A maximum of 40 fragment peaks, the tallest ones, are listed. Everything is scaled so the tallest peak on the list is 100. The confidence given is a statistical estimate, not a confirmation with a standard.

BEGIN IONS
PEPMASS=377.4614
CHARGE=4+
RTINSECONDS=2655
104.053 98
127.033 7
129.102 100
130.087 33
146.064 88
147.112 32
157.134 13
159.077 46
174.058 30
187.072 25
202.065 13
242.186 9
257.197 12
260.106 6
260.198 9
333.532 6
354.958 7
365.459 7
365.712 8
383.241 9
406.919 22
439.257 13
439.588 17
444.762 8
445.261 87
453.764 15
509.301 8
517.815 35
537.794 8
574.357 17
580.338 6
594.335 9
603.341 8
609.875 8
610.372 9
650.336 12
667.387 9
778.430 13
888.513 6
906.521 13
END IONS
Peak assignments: 104.053 = immonium M, 129.102 = y1-H2O, 130.087 = y1-NH3, 146.064 = a1, 147.112 = y1, 159.077 = internal DA-CO, 174.058 = b1, 187.072 = internal DA, 242.186 = y2-H2O, 257.197 = internal KK, 260.106 = internal MQ, 260.198 = y2, 383.241 = y9^3+, 406.919 = y10^3+, 445.261 = y11^3+, 453.764 = y7^2+, 509.301 = y8-NH3^2+, 517.815 = y8^2+, 574.357 = y9^2+, 609.875 = y10^2+, 610.372 = y10^2+ 13C, 650.336 = y5, 667.387 = y11^2+, 778.430 = y6, 906.521 = y7
Rank 1: [Acetyl]-MDAIKKKMQMLK
Estimated probability: 0.99
PTMs: acetylation on the N-terminus | Calculated monoisotopic mass: 1505.8132 Da | Precursor error: +2.2 ppm | Matched intensity: 85% | Bond coverage: 9 of 11 | From protein: Tropomyosin alpha-1 chain (G1FCF2) | Stretches of unproven order: M8-M10

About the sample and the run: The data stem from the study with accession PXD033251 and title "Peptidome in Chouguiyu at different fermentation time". Biological source: Siniperca chuatsi. Experimental condition: material: fermented fish (Chouguiyu); treatment: spontaneous fermentation; time: 8 days fermentation; extract: peptide extract (0.01 M HCl, ethanol deproteinised). The samples were not digested with a protease. The peptide ions were fragmented by HCD; the mass spectrometer was Q Exactive HF.